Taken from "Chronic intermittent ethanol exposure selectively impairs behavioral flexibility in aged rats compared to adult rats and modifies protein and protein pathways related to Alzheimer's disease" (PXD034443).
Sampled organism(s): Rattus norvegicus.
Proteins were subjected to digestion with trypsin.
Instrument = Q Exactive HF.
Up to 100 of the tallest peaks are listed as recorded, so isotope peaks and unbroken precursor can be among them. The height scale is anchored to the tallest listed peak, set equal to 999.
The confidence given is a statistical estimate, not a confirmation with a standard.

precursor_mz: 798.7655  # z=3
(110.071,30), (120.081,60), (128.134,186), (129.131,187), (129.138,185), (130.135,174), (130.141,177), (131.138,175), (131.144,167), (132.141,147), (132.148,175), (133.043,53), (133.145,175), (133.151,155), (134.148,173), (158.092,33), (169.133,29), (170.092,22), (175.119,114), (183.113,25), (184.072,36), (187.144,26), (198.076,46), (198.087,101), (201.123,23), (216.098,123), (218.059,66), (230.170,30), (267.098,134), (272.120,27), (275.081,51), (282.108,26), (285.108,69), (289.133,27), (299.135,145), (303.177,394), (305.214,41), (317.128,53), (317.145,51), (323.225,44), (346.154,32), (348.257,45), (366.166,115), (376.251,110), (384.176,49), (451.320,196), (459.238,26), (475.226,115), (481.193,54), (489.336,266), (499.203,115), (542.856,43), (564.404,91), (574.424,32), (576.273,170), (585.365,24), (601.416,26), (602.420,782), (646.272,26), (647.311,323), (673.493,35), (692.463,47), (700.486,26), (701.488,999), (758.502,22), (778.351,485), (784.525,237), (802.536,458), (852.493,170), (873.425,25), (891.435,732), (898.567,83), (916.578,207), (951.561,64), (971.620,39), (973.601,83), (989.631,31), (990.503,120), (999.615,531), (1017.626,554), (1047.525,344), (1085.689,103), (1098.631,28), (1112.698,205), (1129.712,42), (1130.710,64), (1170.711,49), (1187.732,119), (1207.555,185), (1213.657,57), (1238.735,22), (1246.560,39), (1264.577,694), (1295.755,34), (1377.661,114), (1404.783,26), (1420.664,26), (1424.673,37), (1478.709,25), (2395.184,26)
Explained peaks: 175.119 [y1] | 303.177 [y3] | 475.226 [y5] | 576.273 [y6] | 647.311 [y7] | 778.351 [y8] | 891.435 [y9] | 990.503 [y10] | 1047.525 [y11] | 1207.555 [y12] | 1264.577 [y13] | 1377.661 [y14] | 1478.709 [y15] | 376.251 [b1] | 489.336 [b2] | 602.420 [b3] | 701.488 [b4] | 802.536 [b5] | 916.578 [b6] | 1017.626 [b7] | 1130.710 [b8] | 1187.732 [b9] | 1404.783 [b11] | 158.092 [y1-NH3] | 873.425 [y9-H2O] | 1246.560 [y13-H2O] | 784.525 [b5-H2O] | 898.567 [b6-H2O] | 999.615 [b7-H2O] | 1112.698 [b8-H2O] | 1170.711 [b9-NH3] | 348.257 [a1] | 574.424 [a3] | 673.493 [a4] | 989.631 [a7] | 183.113 [internal VT-H2O] | 198.087 [internal TN-H2O] | 201.123 [internal VT] | 216.098 [internal TN] | 218.059 [internal GC[+57.0215]] | 275.081 [internal GC[+57.0215]G] | 299.135 [internal TNT-H2O] | 317.128 [internal C[+57.0215]GV] | 317.145 [internal TNT] | 133.043 [imm(C(cam))] | 305.214 [intact tag] | 128.134 [reporter ion] | 129.131 [reporter ion] | 129.138 [reporter ion] | 130.135 [reporter ion] | 130.141 [reporter ion] | 131.138 [reporter ion] | 131.144 [reporter ion] | 132.141 [reporter ion] | 132.148 [reporter ion] | 133.145 [reporter ion] | 133.151 [reporter ion] | 134.148 [reporter ion]
Leading candidate: [+304.2071]-ALLVTNTLGC[+57.0215]GVLMATGDGAR, probability 99%
Monoisotopic mass: 2393.2731 Da
Bond coverage: 18 of 20
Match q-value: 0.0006
Observed mass: 2393.275 Da
Residues whose order the peaks leave open: G17-D18, G19-A20